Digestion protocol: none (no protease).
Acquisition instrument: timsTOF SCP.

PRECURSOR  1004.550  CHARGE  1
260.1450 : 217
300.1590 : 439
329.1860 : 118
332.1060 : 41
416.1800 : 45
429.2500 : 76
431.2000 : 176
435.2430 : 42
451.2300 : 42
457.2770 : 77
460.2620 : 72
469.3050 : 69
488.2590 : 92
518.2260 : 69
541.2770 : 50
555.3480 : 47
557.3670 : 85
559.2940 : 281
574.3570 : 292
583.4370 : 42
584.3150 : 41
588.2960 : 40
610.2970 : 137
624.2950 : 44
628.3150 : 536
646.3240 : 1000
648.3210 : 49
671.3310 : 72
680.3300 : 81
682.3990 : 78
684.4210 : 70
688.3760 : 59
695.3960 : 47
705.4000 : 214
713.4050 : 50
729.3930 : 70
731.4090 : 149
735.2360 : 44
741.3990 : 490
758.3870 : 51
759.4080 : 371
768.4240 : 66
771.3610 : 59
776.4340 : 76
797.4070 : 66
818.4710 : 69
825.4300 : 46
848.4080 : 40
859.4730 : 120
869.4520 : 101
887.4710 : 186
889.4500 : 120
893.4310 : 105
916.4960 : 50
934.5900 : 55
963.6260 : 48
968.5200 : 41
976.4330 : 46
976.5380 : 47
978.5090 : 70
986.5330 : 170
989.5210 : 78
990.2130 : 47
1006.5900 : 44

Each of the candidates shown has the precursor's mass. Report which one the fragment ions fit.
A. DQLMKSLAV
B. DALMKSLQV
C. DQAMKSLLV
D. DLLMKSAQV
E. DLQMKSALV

DALMKSLQV, labeled B. How many b and y ions match? 1 for A, 9 for B, 1 for C, 4 for D and 2 for E.

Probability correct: 99%
Annotated peaks:
260.1450: internal-MK
300.1590: b_3
329.1860: internal-SLQ
431.2000: b_4
457.2770: internal-KSLQ
460.2620: internal-LMKS
541.2770: b_5-H2O
559.2940: b_5
574.3570: y_5
628.3150: b_6-H2O
646.3240: b_6
688.3760: y_6-NH3
705.4000: y_6
731.4090: a_7
741.3990: b_7-H2O
759.4080: b_7
818.4710: y_7
859.4730: a_8
869.4520: b_8-H2O
887.4710: b_8
986.5330: p-H2O